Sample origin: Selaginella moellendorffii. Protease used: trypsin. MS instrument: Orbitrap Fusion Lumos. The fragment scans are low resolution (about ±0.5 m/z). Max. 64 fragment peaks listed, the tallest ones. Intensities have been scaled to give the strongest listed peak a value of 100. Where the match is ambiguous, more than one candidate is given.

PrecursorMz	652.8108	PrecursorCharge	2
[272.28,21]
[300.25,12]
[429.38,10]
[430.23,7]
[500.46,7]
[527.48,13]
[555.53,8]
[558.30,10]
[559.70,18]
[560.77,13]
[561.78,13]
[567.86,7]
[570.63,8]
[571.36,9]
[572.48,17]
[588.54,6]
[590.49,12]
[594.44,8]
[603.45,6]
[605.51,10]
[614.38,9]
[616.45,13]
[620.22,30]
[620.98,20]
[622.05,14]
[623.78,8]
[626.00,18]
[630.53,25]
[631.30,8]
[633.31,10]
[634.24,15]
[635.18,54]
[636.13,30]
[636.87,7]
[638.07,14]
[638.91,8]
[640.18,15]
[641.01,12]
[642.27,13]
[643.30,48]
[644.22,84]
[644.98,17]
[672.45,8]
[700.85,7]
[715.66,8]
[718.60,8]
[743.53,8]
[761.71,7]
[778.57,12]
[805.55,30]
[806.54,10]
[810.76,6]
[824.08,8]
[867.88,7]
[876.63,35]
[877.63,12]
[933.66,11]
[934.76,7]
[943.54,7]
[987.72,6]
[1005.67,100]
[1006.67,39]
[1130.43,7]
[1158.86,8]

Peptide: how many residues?
Residue count: 11.

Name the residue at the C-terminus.
Lysine, K.

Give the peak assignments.
- y5+, 590.49
- y6+, 718.60
- y7+, 805.55
- y8+, 876.63
- y9+, 1005.67
- b2+, 300.25
- b3+, 429.38
- b4+, 500.46
- b6+, 715.66
- b10+, 1158.86
- y5-H2O+, 572.48
- y9-H2O+, 987.72
- a2+, 272.28
- prec-H2O++, 644.22
- y7+ iso1, 806.54
- y8+ iso1, 877.63
- y9+ iso1, 1006.67

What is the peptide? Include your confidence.
WIEASQEQDAK
Probability: 99%

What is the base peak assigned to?
The annotation at m/z 1005.67 is y9+, which stands for the last 9 residues (EASQEQDAK), charge 1+.

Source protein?
Protein transport protein SEC23 (SELMODRAFT_107900, D8S3I7), residues 507 to 517; it is shared, with other genes numbering 1.

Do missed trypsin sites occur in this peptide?
None.

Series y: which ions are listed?
y5, y6, y7, y8 and y9.